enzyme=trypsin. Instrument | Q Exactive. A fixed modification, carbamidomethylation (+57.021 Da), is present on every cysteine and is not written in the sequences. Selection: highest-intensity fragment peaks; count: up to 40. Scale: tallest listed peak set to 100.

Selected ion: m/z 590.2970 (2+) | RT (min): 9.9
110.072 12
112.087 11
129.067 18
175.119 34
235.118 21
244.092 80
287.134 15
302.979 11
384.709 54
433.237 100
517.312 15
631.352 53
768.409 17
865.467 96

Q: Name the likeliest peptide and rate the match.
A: GADAPHNAAVTR [very strong, 99%]

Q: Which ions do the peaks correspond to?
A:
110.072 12 imm. H
112.087 11 imm. R-17
129.067 18 b2
175.119 34 y1
235.118 21 int(PH)
244.092 80 b3
287.134 15 ?
302.979 11 ?
384.709 54 y7(2+)
433.237 100 y8(2+)
517.312 15 y5
631.352 53 y6
768.409 17 y7
865.467 96 y8

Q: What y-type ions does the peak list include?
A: y1, y5, y6, y7 and y8.

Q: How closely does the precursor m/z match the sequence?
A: The calculated m/z equals 590.2969; accordingly, the error equals +0.2 ppm.

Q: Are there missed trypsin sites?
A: Zero.

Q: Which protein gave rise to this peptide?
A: Anthranilate phosphoribosyltransferase (trpD, Q0RFI3), residues 283 to 294.